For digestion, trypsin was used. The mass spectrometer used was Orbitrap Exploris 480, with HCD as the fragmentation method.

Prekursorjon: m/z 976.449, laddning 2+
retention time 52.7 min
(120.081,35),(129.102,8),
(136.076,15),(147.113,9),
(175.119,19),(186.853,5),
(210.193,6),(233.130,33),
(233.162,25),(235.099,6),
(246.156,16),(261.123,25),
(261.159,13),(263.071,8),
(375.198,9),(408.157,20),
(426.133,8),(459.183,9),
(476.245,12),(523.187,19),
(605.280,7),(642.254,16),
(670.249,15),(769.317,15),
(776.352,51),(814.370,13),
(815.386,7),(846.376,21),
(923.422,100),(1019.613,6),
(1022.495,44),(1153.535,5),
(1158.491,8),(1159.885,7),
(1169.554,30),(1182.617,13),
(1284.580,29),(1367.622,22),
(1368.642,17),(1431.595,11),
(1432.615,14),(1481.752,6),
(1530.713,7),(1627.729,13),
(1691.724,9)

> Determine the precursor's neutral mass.
1950.883 Da, obtained as 2 × (m/z − 1.00728).

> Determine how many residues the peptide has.
16 residues.

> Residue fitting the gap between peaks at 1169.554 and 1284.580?
Peak-to-peak difference 115.026; matches aspartate (D), residue mass 115.027.

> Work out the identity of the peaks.
y1 (175.119), y2 (246.156), y3 (375.198), y4 (476.245), y7 (776.352), y8 (923.422), y9 (1022.495), y10 (1169.554), y11 (1284.580), y14 (1691.724), y14²⁺ (846.376), b2 (261.159), y12-CH4SO (1367.622), y14-CH4SO (1627.729), y14-CH4SO²⁺ (814.370), a2 (233.162), int. PY-CO (233.130), int. PY (261.123), int. M[Oxidation]D (263.071), int. PYM[Oxidation] (408.157), int. YM[Oxidation]D (426.133), int. PYM[Oxidation]D (523.187), int. PYM[Oxidation]DF (670.249), int. PYM[Oxidation]DFV (769.317), immonium F (120.081), immonium Y (136.076)

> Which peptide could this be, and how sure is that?
- FLPYM[Oxidation]DFVFGNETEAR	99%

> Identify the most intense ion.
That peak, m/z 923.422, is y8: the last 8 residues (FGNETEAR), charge 1+.

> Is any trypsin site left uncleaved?
None were missed.

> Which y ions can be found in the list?
y1, y2, y3, y4, y7, y8, y9, y10, y11 and y14.